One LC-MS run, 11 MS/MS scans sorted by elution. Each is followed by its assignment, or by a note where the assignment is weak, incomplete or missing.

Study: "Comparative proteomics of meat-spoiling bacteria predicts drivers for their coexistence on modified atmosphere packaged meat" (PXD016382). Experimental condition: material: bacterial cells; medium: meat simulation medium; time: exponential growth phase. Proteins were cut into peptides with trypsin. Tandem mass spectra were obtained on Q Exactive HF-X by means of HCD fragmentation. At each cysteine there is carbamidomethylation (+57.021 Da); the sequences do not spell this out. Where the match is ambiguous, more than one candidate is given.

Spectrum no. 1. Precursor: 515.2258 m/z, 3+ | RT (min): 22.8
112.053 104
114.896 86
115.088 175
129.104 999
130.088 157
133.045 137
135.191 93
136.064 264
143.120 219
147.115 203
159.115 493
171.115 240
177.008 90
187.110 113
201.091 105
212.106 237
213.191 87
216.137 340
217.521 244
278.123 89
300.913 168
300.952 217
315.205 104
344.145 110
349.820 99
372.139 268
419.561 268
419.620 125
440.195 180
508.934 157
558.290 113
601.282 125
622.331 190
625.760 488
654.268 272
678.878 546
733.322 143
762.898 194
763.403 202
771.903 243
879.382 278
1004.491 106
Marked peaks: no assignments
Sequence: no reliable match

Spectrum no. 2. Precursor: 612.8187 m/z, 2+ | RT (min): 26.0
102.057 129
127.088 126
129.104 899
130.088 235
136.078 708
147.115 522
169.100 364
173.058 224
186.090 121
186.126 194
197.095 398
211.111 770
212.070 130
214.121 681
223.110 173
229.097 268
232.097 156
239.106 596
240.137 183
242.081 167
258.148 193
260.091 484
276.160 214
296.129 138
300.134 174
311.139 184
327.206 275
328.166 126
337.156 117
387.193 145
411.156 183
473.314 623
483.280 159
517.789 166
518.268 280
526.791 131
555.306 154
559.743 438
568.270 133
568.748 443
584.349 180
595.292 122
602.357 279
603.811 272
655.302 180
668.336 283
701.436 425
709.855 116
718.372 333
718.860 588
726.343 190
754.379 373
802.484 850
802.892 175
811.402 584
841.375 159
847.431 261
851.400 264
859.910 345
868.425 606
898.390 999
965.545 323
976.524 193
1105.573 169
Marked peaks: 102.057 is Imm-E | 129.104 is y1-H2O | 130.088 is y1-NH3 | 136.078 is Imm-Y | 147.115 is y1 | 173.058 is b2 | 232.097 is a3 | 242.081 is b3-H2O | 260.091 is b3 | 327.206 is internal PTK | 473.314 is y4 | 483.280 is y8++ | 517.789 is y9-H2O++ | 526.791 is y9++ | 555.306 is y10++ | 584.349 is y5-H2O | 602.357 is y5 | 603.811 is parent-H2O++ | 701.436 is y6 | 802.484 is y7 | 965.545 is y8
Sequence: DGSYTVEPTKK
Estimated probability: 0.95
Modified residues: none; Formula: C53H85N13O20; Precursor mass error: +15.9 ppm; Bonds covered: 8 of 10

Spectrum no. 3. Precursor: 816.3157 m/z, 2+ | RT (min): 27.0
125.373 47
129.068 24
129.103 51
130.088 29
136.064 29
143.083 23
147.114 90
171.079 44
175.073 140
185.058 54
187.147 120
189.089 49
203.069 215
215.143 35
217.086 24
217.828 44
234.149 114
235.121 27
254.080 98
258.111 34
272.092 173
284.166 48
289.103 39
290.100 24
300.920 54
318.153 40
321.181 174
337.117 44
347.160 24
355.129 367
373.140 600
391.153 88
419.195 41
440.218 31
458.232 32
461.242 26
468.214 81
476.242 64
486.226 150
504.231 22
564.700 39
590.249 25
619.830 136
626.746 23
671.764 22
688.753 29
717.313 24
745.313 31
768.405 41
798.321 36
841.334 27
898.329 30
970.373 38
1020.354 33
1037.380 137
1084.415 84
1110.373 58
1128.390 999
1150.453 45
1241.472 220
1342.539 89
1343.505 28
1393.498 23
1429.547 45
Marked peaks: no assignments
Sequence: unknown

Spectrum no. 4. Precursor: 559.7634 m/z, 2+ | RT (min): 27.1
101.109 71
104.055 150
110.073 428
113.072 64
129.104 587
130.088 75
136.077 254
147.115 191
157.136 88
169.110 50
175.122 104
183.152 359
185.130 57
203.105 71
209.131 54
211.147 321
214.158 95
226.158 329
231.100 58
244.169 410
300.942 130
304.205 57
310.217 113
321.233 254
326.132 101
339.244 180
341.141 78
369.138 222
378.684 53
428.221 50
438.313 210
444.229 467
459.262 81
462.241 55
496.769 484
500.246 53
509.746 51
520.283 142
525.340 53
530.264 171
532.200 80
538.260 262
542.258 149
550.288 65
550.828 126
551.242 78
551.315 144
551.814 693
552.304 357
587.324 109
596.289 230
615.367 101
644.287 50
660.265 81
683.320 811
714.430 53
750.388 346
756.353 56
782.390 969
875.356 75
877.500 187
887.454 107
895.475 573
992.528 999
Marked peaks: no assignments
Sequence: no confident match

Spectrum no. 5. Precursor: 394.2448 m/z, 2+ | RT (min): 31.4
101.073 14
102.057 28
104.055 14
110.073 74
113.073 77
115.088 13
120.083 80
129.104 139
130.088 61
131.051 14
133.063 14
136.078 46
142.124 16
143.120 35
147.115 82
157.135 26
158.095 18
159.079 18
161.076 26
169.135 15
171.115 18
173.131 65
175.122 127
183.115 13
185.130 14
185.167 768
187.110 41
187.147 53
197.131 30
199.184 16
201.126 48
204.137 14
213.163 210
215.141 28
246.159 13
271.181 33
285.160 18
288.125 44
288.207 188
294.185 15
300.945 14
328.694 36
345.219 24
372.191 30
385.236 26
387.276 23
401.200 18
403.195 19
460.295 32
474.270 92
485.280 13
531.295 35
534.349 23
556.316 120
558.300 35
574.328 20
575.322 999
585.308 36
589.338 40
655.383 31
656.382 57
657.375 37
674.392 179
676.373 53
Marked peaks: 102.057 is Imm-E | 158.095 is y1-NH3 | 159.079 is internal TG | 173.131 is internal VT-CO | 175.122 is y1 | 183.115 is internal VT-H2O | 185.167 is a2 | 201.126 is internal VT | 213.163 is b2 | 271.181 is y2-NH3 | 288.125 is internal TGE | 288.207 is y2 | 328.694 is y6-H2O++ | 385.236 is parent-H2O++ | 474.270 is y4 | 558.300 is y5-NH3 | 575.322 is y5 | 656.382 is y6-H2O | 674.392 is y6
Sequence: IVTGEIR
Estimated probability: 0.90
Modified residues: none; Formula: C34H62N10O11; Precursor mass error: +19.1 ppm; Bonds covered: 5 of 6; Source protein: Oxidoreductase (CKN69_06945, A0A7Z8CYG9)

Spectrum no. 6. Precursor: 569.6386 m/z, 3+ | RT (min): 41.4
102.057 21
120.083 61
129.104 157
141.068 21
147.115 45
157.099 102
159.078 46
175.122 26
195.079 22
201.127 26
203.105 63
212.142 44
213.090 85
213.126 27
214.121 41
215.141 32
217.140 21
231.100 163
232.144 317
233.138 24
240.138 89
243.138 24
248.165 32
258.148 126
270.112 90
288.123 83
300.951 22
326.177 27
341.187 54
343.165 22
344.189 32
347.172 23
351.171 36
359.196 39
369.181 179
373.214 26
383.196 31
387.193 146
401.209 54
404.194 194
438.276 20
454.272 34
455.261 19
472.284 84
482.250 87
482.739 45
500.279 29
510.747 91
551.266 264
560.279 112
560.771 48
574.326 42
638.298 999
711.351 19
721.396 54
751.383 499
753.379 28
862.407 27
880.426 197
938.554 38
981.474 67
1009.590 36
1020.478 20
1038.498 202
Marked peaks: no assignments
Sequence: unknown

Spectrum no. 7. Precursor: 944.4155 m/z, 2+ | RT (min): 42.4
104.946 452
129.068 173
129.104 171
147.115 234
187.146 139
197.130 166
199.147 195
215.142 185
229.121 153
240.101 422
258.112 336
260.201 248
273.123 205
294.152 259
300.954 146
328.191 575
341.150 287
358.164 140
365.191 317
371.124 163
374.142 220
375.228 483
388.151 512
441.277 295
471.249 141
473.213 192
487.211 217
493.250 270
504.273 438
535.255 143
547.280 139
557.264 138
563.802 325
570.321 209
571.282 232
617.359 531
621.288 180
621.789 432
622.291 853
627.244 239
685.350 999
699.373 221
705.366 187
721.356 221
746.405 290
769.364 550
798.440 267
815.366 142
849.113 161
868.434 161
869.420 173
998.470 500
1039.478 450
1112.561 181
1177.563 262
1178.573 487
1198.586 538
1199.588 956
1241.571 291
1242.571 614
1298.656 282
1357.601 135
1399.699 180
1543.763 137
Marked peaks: no assignments
Sequence: not identified

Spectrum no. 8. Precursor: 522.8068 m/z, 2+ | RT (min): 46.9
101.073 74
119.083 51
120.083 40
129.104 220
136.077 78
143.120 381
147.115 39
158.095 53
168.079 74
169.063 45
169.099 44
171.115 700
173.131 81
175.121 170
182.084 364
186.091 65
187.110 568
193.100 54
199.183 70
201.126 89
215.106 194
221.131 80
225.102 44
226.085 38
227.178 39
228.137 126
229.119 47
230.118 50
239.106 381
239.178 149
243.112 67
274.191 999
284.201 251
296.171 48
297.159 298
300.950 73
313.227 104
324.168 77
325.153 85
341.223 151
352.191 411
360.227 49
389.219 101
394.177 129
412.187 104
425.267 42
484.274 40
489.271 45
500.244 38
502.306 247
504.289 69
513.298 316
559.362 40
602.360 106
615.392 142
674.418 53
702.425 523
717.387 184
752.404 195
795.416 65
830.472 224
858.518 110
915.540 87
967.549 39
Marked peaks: 101.073 is a1 | 158.095 is a2 | 168.079 is b2-H2O | 169.063 is b2-NH3 | 175.121 is y1 | 186.091 is b2 | 225.102 is b3-H2O | 226.085 is b3-NH3 | 243.112 is b3 | 274.191 is y2 | 324.168 is b4-H2O | 325.153 is b4-NH3 | 389.219 is y3 | 412.187 is b5-NH3 | 502.306 is y4 | 513.298 is parent-H2O++ | 615.392 is y5 | 702.425 is y6 | 752.404 is b8-H2O | 858.518 is y8 | 915.540 is y9
Sequence: QGGVSILDVR isolated at M+1
Estimated probability: 0.90
Modified residues: none; Formula: C44H78N14O15; Bonds covered: 9 of 9

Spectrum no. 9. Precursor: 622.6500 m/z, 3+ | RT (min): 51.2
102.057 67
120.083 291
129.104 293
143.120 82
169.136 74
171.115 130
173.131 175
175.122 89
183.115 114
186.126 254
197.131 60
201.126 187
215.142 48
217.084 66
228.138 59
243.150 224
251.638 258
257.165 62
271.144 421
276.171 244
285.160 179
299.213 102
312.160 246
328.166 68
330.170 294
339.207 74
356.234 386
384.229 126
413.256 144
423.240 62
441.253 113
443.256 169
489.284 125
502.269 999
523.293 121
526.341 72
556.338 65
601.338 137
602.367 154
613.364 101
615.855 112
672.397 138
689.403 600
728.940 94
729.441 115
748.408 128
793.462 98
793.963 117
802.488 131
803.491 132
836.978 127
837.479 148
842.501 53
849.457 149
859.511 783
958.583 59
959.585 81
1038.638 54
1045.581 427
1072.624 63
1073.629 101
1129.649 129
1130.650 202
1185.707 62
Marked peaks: no assignments
Sequence: no reliable match

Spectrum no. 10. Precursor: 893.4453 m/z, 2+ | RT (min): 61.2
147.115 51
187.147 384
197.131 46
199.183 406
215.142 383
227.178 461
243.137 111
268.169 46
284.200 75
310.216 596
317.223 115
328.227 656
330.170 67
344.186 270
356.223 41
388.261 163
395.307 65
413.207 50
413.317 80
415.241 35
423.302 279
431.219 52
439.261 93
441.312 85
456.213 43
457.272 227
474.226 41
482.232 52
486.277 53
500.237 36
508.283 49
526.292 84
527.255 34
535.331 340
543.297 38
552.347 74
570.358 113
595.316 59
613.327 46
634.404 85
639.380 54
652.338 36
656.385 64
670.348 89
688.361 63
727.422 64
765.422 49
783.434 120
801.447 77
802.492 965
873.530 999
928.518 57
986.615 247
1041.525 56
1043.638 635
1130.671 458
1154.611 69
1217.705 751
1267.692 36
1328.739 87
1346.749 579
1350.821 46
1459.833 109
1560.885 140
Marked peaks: 482.232 is y4 | 1041.525 is y9 | 1154.611 is y10 | 1267.692 is y11
Sequence: DNTGMILNFALNYGSR
Estimated probability: 0.50

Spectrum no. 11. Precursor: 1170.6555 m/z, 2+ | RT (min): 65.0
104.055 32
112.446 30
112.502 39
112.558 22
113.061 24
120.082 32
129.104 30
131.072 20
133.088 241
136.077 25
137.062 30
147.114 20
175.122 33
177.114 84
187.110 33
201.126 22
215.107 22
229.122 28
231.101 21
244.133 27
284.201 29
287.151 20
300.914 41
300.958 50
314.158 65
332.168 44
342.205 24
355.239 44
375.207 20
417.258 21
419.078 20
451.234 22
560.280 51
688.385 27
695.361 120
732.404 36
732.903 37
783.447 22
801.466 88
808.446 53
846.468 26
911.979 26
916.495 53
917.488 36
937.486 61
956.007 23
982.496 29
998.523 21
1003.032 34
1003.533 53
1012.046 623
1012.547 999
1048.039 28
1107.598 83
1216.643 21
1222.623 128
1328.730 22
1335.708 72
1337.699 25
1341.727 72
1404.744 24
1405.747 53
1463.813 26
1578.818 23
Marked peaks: no assignments
Sequence: no peptide assigned